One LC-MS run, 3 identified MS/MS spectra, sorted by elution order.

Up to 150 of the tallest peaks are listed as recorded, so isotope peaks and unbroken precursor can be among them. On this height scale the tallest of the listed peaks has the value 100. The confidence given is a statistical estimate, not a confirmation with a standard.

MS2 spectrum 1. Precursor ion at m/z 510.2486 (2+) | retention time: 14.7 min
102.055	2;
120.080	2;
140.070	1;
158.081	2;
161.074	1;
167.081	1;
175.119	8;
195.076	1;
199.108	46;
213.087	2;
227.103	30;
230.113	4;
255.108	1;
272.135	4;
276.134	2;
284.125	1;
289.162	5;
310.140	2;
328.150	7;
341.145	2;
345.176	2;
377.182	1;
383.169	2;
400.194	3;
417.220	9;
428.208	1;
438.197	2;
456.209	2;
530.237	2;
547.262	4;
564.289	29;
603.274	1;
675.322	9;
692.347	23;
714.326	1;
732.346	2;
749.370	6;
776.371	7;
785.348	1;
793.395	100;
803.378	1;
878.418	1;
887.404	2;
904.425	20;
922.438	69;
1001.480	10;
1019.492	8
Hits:
1) PETQFQNR	firm, 99%
Formula: C43H66N14O15; Error: -0.5 ppm; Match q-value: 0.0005
Assigned peaks:
102.055  imm E
120.080  imm F
175.119  y1
199.108  a2
227.103  b2
230.113  TQ internal
272.135  y2-NH3
276.134  QF internal
289.162  y2
310.140  b3-H2O
328.150  b3
377.182  TQF internal
400.194  y3-NH3
417.220  y3
438.197  b4-H2O
456.209  b4
547.262  y4-NH3
564.289  y4
603.274  b5
675.322  y5-NH3
692.347  y5
776.371  y6-NH3
793.395  y6
904.425  y7-H2O
922.438  y7
1019.492  precursor

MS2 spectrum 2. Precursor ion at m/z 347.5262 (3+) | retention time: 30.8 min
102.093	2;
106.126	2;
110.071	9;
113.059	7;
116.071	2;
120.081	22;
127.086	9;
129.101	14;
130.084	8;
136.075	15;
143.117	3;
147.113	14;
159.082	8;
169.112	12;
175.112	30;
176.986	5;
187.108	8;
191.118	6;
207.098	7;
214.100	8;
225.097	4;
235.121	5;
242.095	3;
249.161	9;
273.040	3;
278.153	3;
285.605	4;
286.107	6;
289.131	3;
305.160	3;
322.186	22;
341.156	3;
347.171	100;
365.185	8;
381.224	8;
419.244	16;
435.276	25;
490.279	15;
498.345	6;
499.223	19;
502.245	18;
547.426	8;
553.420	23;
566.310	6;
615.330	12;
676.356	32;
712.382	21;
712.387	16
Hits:
1) LVDPLHSMK as its M+1 isotope	firm, 99%
Formula: C46H78N12O13S; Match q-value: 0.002
Assigned peaks:
110.071  imm H
129.101  y1-H2O
147.113  y1
278.153  y2
365.185  y3
502.245  y4
615.330  y5
712.382  y6

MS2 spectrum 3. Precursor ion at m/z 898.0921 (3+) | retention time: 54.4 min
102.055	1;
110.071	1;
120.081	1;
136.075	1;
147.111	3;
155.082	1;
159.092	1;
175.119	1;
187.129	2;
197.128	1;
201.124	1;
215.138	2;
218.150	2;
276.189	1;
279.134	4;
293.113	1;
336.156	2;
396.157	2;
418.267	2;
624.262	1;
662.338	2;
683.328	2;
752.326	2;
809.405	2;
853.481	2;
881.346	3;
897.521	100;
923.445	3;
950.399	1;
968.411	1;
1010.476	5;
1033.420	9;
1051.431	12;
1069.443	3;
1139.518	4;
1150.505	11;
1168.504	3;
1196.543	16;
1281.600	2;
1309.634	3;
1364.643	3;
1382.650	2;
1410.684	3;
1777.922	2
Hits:
1) EEHVEQESTVLTLGESNFDETVAK as its M+1 isotope	firm, 99%
Formula: C114H179N29O46; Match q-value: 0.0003
Assigned peaks:
102.055  a1
110.071  imm H
120.081  imm F
147.111  y1
197.128  LT-H2O internal
201.124  y2-NH3
215.138  LT internal
218.150  y2
396.157  b3
418.267  y4
624.262  b5
662.338  y6
752.326  b6
809.405  y7
923.445  y8
950.399  b8-H2O
968.411  b8
1010.476  y9
1051.431  b9-H2O
1069.443  b9
1139.518  y10
1150.505  b10-H2O
1168.504  b10
1196.543  y11
1281.600  b11
1309.634  y12
1364.643  b12-H2O
1382.650  b12
1410.684  y13

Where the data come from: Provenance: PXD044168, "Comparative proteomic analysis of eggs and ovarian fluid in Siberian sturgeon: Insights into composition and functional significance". Sample origin: Acipenser baerii. Enzyme used for proteolysis: trypsin. Acquisition instrument: Orbitrap Exploris 480.